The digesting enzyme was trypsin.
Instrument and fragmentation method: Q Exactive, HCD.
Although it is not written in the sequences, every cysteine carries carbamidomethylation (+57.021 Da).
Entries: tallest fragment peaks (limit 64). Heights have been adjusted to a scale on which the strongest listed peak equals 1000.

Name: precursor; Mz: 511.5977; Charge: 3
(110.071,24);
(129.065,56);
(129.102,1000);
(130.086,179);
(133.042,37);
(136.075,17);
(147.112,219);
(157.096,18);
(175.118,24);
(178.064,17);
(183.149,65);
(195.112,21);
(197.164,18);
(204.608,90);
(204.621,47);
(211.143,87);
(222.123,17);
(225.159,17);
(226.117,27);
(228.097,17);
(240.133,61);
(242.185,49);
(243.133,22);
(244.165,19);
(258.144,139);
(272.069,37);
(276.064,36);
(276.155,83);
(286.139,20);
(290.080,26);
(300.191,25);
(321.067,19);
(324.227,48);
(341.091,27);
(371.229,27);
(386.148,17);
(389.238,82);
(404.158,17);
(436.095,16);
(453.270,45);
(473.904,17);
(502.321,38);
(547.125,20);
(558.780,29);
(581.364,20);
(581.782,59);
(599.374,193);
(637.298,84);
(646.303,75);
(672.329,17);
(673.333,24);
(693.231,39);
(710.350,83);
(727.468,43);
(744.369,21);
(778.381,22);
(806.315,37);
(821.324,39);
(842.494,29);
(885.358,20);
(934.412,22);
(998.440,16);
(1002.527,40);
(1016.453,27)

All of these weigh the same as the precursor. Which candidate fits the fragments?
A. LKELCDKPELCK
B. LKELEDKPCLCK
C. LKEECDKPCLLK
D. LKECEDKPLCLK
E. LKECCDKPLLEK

Option E: LKECCDKPLLEK. The counts of b and y ions that match are 6 for A, 6 for B, 7 for C, 8 for D and 16 for E.

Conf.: almost certain
What each peak is: 147.112 = y1+; 276.155 = y2+; 389.238 = y3+; 502.321 = y4+; 599.374 = y5+; 300.191 = y5++; 727.468 = y6+; 842.494 = y7+; 1002.527 = y8+; 581.782 = y9++; 646.303 = y10++; 710.350 = y11++; 473.904 = y11+++; 242.185 = b2+; 371.229 = b3+; 806.315 = b6+; 934.412 = b7+; 129.102 = y1-H2O+; 130.086 = y1-NH3+; 258.144 = y2-H2O+; 581.364 = y5-H2O+; 637.298 = y10-H2O++; 225.159 = b2-NH3+; 183.149 = PL-CO internal; 211.143 = PL internal; 243.133 = LE internal; 272.069 = EC-H2O internal; 276.064 = CD internal; 290.080 = EC internal; 321.067 = CC internal; 324.227 = PLL internal; 404.158 = CDK internal; 436.095 = CCD internal; 453.270 = PLLE internal; 133.042 = imm. C(cam)